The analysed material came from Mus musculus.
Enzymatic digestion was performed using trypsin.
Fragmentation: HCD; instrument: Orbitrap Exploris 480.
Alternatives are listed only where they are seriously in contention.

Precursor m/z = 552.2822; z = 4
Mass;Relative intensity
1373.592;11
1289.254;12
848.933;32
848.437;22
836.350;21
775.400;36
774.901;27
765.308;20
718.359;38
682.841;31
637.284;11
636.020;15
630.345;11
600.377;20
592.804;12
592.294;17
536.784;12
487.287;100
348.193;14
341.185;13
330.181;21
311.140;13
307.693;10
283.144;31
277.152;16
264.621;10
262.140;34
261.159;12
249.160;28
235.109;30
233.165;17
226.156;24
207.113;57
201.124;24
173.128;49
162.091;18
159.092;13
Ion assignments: y4+ (487.287) | a2+ (207.113) | internal-SL-CO (173.128) | y12++ (718.359) | y13++ 13C (775.400) | y2+ (262.140) | y14++ 13C (848.933) | y11++ (682.841) | internal-YF-CO (283.144) | b2+ (235.109) | y13++ (774.901) | internal-PK (226.156) | internal-SL (201.124) | y14++ (848.437) | b3-H2O+ (330.181) | y5+ (600.377) | internal-FL-CO (233.165) | y7+++ (277.152) | b3+ (348.193) | internal-PKD (341.185) | internal-YF (311.140) | internal-FL (261.159) | y9++ (536.784)
Proposed peptides:
1. FSLYFLAYEDKNDIPKDK	99%
Error: +0.1 ppm | From protein: Lactoylglutathione lyase (Glo1, Q9CPU0) | Position in protein: 68-85 | Taxon: Mus musculus | Observed mass: 2205.100 Da | Order taken from the database: F1-S2, Y8-E9, D10-K11, N12-D13, P15-K16, D17-K18